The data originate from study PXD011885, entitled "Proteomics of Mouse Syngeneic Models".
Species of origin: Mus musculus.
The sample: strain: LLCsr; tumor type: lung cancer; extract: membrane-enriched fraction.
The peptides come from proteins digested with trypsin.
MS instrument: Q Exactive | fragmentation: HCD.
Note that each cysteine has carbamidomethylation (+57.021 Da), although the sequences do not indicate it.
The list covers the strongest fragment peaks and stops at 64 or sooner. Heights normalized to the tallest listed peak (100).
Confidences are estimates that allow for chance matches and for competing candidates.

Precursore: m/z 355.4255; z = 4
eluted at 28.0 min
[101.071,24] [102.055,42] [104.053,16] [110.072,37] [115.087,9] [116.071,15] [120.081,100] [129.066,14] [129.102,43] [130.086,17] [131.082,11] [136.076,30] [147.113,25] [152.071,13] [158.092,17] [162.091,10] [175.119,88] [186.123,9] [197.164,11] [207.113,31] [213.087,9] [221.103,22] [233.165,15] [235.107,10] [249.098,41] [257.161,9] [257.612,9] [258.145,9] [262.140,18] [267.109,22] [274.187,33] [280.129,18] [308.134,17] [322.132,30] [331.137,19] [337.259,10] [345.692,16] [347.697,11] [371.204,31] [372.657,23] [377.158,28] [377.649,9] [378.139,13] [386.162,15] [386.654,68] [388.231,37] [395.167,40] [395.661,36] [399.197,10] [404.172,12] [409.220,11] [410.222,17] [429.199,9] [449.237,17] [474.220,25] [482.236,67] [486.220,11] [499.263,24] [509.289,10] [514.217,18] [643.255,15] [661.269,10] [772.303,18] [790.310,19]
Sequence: EHQHEEIQNVR (99%)
Chemical formula: C58H91N21O21; Intensity explained: 49%; Source protein: Atlastin-3 (Atl3, Q91YH5); Precursor neutral mass: 1417.673 Da
Labelled peaks: 175.119 y1, 386.654 b6-H2O++, 102.055 a1, 249.098 b2-H2O, 395.167 b3, 388.231 y3, 110.072 H immonium, 395.661 b6++, 274.187 y2, 371.204 y3-NH3, 322.132 b5-H2O++, 377.158 b3-H2O, 101.071 Q immonium, 499.263 y4-NH3, 267.109 b2, 331.137 b5++, 790.310 b6, 772.303 b6-H2O, 514.217 b4-H2O, 158.092 y1-NH3, 643.255 b5-H2O, 378.139 b3-NH3, 661.269 b5, 257.612 b4-H2O++, 257.161 y2-NH3